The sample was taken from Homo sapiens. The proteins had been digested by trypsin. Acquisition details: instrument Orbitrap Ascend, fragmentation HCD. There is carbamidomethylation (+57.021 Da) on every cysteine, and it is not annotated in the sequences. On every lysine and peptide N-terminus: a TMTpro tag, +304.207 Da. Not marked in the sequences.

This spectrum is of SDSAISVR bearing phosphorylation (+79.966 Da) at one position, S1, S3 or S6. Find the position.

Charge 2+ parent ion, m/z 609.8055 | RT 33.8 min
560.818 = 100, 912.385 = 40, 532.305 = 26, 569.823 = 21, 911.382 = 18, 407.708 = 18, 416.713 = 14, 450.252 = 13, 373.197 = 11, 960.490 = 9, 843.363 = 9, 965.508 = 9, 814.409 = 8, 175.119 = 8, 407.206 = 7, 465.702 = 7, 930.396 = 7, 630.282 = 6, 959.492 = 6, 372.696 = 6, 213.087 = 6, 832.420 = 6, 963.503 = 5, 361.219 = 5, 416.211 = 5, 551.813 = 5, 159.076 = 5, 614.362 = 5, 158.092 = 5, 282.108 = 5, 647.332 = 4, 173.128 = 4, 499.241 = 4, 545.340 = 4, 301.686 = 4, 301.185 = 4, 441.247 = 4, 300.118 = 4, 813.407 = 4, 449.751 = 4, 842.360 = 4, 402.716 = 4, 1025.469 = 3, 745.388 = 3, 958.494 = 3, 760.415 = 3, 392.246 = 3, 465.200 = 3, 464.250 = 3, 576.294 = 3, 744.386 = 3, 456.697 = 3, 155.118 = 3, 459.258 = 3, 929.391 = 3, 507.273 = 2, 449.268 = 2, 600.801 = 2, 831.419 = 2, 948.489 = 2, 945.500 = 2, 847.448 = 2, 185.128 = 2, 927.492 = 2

b1 at 392.246 and b2 at 507.273 will fit S3 but will not fit S1. On the basis of y3 at 361.219 and y5 at 545.340, the site that fits is S3, not S6. The location is S3: SDS(+79.97)AISVR.

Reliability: firm, 99%
Peak annotations:
y1-NH3: 158.09
y1: 175.12
y3: 361.22
b1: 392.25
b2: 507.27
y5: 545.34
precursor-H3PO4++: 560.82
b3-H3PO4: 576.29
precursor-H2O++: 600.80
y6-H3PO4: 614.36
b4-H3PO4: 647.33
b5-H3PO4: 760.42
b6-H3PO4: 847.45